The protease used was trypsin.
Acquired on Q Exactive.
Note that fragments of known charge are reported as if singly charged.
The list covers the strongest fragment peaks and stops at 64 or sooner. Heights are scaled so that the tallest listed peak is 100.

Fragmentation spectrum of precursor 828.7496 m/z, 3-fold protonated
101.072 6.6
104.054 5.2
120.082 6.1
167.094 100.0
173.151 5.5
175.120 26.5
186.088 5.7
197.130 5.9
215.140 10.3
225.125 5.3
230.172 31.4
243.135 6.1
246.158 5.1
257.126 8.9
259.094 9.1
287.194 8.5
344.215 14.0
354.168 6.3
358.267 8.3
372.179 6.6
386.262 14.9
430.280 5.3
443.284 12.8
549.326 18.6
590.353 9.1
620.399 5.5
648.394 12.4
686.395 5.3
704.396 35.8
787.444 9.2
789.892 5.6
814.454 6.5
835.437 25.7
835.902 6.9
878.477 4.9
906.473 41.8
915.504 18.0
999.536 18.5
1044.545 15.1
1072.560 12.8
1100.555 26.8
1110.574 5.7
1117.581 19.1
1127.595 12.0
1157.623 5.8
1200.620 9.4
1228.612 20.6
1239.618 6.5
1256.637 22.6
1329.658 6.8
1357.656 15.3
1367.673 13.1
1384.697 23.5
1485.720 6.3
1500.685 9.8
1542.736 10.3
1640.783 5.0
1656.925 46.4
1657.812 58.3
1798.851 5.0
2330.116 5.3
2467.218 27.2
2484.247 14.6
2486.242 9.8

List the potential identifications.
(tmt)-NVFNMAH(cam)QEQGQQQQALAR
ID confidence: 0.90

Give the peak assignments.
101.072,Q immonium
104.054,M immonium
120.082,F immonium
175.120,y1
186.088,internal-QG
230.172,cleaved tag
246.158,y2
257.126,internal-QQ
344.215,b1
430.280,y4
443.284,b2
590.353,b3
686.395,y6
704.396,b4
789.892,y13^2
814.454,y7
835.437,b5
835.902,b12^2
878.477,a6
906.473,b6
999.536,y9
1072.560,a7
1100.555,b7
1110.574,y10-17
1127.595,y10
1200.620,a8
1228.612,b8
1239.618,y11-17
1256.637,y11
1329.658,a9
1357.656,b9
1367.673,y12-17
1384.697,y12
1485.720,b10
1542.736,b11
1798.851,b13
2484.247,precursor

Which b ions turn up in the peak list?
b1, b2, b3, b4, b5, b6, b7, b8, b9, b10, b11, b12 and b13.

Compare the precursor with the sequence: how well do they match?
theoretical_mz=828.7503; error=-0.8 ppm.

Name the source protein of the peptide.
Flavohemoprotein (hmp, P39662), residues 41 to 59.

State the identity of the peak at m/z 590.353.
m/z 590.353 = b3; the first 3 residues (NVF), charge 1+.